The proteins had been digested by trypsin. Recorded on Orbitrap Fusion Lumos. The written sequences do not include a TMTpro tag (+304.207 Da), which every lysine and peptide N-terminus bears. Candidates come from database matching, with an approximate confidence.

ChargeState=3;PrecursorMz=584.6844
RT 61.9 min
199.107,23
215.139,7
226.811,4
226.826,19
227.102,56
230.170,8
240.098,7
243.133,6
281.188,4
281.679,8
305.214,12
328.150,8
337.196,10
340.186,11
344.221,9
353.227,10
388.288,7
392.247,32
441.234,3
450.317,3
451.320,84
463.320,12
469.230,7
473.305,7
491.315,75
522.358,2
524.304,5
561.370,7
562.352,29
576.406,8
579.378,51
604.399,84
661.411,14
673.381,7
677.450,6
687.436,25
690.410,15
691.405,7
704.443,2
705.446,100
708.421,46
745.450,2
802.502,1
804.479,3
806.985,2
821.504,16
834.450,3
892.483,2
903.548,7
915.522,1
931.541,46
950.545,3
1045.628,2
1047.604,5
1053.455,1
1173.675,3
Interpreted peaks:
| m/z | ion |
|---|---|
| 199.107 | TP internal |
| 215.139 | IT internal |
| 227.102 | PE internal |
| 243.133 | EI internal |
| 281.679 | y2-17^2+ |
| 305.214 | intact tag |
| 328.150 | TPE internal |
| 340.186 | PEI internal |
| 392.247 | b1 |
| 441.234 | ITPE internal |
| 451.320 | y1 |
| 463.320 | a2 |
| 469.230 | PEIE internal |
| 473.305 | b2-18 |
| 491.315 | b2 |
| 524.304 | y6^2+ |
| 561.370 | y2-18 |
| 562.352 | y2-17 |
| 576.406 | a3 |
| 579.378 | y2 |
| 604.399 | b3 |
| 677.450 | a4 |
| 687.436 | b4-18 |
| 690.410 | y3-18 |
| 705.446 | b4 |
| 708.421 | y3 |
| 802.502 | b5 |
| 804.479 | y4-17 |
| 821.504 | y4 |
| 903.548 | a6 |
| 931.541 | b6 |
| 950.545 | y5 |
| 1047.604 | y6 |
| 1173.675 | b8 |
Candidate peptides: {"SVITPEIEQK": "confident, 99%"}
Modified residues: only the fixed ones
Molecular formula: C66[13C]14H136N14[15N]4O24
Precursor error: -0.7 ppm
Share of listed intensity explained: 87%
Backbone bonds with an ion: 9 of 9
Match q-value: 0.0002
Observed mass: 1751.031 Da
Order not shown by the fragments: none